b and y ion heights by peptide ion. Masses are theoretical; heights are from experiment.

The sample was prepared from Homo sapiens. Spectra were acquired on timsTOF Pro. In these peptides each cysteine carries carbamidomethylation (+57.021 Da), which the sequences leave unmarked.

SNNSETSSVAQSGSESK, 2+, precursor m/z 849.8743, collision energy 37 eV
> 234.145[100] y2
> 316.125[27] b3
> 363.187[38] y3
> 403.157[49] b4
> 450.219[47] y4
> 507.241[50] y5
> 532.200[32] b5
> 594.273[77] y6
> 633.247[46] b6
> 720.279[31] b7
> 722.332[42] y7
> 793.369[55] y8
> 807.312[40] b8
> 892.437[19] y9
> 977.417[62] b10
> 979.469[38] y10
> 1066.501[31] y11
> 1105.476[47] b11
> 1167.549[40] y12
> 1296.591[29] y13
> 1497.666[47] y15

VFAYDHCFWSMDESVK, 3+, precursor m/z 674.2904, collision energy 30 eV
> 247.144[67] b2
> 462.256[66] y4
> 491.221[39] y8^2
> 577.283[41] y5
> 596.271[59] b5
> 708.323[48] y6
> 770.813[33] y12^2
> 795.355[51] y7
> 852.345[57] y13^2
> 887.864[46] y14^2
> 888.345[100] b14^2
> 961.398[54] y15^2
> 981.435[42] y8
> 1040.429[58] b8
> 1128.503[27] y9
> 1226.509[8] b9

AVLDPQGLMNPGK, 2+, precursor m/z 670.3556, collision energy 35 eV
> 284.197[85] b3
> 301.187[86] y3
> 415.230[68] y4
> 546.270[65] y5
> 659.354[64] y6
> 716.376[91] y7
> 794.441[81] b8
> 844.435[33] y8
> 925.481[83] b9
> 941.487[100] y9
> 1056.514[98] y10
> 1169.598[60] y11